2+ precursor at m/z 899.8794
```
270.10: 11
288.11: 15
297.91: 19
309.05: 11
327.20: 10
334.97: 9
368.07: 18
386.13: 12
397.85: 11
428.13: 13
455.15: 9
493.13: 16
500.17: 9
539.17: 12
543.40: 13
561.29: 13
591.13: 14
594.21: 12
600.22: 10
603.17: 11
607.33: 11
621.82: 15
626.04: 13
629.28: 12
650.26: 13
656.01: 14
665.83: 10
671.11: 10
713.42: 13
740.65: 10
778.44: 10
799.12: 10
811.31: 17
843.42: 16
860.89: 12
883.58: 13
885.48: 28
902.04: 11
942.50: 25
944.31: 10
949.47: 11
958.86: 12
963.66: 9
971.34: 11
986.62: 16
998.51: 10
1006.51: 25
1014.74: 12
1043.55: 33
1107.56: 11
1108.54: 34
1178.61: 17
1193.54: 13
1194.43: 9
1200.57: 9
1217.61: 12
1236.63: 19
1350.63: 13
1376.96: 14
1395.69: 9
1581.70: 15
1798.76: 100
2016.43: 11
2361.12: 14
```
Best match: AM[+15.9949]DDDGATGGDTAM[+15.9949]AVLR
Estimated confidence: 0.90
Alternatives: none found
Calculated mass: 1797.7509 Da; Precursor error: -3.7 ppm; Intensity explained: 10%; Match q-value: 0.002; Protein's organism: Halobacterium salinarum; Observed mass: 1797.744 Da
Fragment ions: {"1006.51": "y10", "1107.56": "y11", "1178.61": "y12", "1350.63": "y14", "1194.43": "b13", "1217.61": "y13-H2O", "500.17": "b5-CH4SO"}

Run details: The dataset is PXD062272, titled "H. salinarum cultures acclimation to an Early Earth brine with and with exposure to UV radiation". Organism of origin: Halobacterium salinarum NRC-1. Sample conditions: strain: NRC-1; material: cell envelope extract; extract: cell envelope proteins, tryptic digest. The proteins underwent trypsin digestion. Analysis was carried out on maXis.